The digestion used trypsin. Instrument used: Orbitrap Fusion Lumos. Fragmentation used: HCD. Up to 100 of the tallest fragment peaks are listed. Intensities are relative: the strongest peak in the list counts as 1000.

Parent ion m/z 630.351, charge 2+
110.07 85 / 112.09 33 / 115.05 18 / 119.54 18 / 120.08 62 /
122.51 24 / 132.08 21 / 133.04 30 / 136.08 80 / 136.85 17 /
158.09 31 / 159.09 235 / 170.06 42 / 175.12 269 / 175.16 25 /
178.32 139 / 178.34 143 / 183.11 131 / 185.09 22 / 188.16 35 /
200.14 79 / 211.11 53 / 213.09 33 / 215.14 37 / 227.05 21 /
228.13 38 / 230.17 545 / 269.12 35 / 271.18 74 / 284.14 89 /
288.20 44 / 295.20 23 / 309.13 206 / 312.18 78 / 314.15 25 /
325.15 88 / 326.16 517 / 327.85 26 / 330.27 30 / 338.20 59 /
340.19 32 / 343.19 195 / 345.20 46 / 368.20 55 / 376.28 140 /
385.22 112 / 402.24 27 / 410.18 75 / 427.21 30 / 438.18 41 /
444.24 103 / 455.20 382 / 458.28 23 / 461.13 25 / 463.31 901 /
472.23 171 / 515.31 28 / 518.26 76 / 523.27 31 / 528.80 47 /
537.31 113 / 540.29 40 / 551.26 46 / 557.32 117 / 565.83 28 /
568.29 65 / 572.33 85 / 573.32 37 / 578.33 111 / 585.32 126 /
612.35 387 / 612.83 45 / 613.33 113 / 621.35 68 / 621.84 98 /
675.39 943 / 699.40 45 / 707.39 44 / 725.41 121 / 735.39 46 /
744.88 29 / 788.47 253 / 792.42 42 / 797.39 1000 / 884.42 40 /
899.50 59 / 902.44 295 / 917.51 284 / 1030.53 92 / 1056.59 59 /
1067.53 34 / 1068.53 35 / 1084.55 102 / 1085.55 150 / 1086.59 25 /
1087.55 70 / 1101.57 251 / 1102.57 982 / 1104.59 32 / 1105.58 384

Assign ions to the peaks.
- 376.28: y1
- 463.31: y2
- 578.33: y3
- 675.39: y4
- 338.20: y4++
- 788.47: y5
- 917.51: y6
- 537.31: y7++
- 343.19: b2
- 472.23: b3
- 585.32: b4
- 797.39: b6
- 884.42: b7
- 899.50: y6-H2O
- 1056.59: y7-NH3
- 326.16: b2-NH3
- 455.20: b3-NH3
- 568.29: b4-NH3
- 444.24: a3
- 557.32: a4
- 621.35: prec-H2O++
- 621.84: prec-NH3++
- 185.09: PD-CO internal
- 213.09: PD internal
- 340.19: ELP internal
- 112.09: imm. R-NH3
- 159.09: imm. W
- 230.17: tag ion

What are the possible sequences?
  WRELPDSK[TMT6plex], probability 0.99